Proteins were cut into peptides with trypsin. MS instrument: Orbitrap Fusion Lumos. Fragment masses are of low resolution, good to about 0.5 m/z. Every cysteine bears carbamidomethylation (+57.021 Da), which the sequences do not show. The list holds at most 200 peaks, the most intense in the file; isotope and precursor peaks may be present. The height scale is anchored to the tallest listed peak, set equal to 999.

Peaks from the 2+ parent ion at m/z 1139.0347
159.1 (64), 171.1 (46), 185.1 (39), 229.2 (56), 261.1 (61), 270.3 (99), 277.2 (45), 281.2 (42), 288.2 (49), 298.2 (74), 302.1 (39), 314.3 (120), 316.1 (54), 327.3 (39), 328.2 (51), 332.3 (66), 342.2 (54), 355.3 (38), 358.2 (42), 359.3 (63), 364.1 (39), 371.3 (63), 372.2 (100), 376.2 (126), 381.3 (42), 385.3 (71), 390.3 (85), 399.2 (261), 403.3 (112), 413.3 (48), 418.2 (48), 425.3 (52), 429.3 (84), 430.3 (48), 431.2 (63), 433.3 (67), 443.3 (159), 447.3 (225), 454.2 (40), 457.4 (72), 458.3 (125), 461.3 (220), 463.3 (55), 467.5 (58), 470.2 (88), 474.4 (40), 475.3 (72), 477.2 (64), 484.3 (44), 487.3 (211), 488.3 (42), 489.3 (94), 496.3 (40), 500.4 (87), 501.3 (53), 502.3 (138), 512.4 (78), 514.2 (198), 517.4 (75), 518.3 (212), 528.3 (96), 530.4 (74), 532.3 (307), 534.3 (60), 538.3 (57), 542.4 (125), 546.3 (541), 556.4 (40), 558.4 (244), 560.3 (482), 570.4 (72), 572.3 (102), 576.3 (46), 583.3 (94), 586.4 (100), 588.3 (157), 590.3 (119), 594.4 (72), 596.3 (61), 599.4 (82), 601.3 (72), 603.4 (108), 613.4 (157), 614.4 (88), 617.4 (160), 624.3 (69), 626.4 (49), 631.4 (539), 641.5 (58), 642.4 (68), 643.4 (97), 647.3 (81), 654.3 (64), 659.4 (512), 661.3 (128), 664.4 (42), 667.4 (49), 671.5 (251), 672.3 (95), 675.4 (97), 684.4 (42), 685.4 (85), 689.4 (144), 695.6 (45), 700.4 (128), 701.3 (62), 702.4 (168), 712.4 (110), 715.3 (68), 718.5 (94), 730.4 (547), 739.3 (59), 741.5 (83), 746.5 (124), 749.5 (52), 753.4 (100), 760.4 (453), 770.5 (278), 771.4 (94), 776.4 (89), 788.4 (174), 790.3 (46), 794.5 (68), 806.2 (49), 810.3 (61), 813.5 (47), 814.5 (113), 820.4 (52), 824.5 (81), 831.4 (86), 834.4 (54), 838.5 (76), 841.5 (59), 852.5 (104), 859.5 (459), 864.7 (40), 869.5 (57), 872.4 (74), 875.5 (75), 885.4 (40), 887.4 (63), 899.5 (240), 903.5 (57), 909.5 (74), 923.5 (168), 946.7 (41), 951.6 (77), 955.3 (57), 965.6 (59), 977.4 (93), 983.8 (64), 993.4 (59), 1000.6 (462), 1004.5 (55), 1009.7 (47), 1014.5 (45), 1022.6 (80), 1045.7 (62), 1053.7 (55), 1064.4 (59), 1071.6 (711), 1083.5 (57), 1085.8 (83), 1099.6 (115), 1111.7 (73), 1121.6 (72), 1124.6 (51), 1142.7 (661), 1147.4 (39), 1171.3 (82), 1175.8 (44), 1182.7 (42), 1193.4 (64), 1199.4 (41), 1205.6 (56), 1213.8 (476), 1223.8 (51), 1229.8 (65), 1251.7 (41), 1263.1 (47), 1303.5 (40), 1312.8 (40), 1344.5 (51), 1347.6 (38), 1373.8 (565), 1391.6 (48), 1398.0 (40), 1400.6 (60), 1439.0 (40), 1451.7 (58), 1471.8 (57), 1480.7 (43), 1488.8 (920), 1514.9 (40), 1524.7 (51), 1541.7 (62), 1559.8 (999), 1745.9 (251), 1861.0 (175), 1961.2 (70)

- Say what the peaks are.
  359.3 is y3; 430.3 is y4; 487.3 is y5; 558.4 is y6; 671.5 is y7; 770.5 is y8; 899.5 is y9; 1000.6 is y10; 1071.6 is y11; 1142.7 is y12; 1213.8 is y13; 1373.8 is y14; 1488.8 is y15; 1559.8 is y16; 1745.9 is y17; 1861.0 is y18; 316.1 is b2; 532.3 is b4; 718.5 is b5; 1064.4 is b8; 229.2 is y2-NH3; 413.3 is y4-NH3; 470.2 is y5-NH3; 753.4 is y8-NH3; 1053.7 is y11-H2O; 1471.8 is y15-NH3; 1541.7 is y16-H2O; 298.2 is b2-H2O; 399.2 is b3-H2O; 514.2 is b4-H2O; 700.4 is b5-H2O; 288.2 is a2; 159.1 is imm W; 488.3 is y5 isotope; 672.3 is y7 isotope; 701.3 is b5-H2O isotope

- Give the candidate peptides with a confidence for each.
  1) EWTDWADCAAATEVLAGALAR, secure, 99%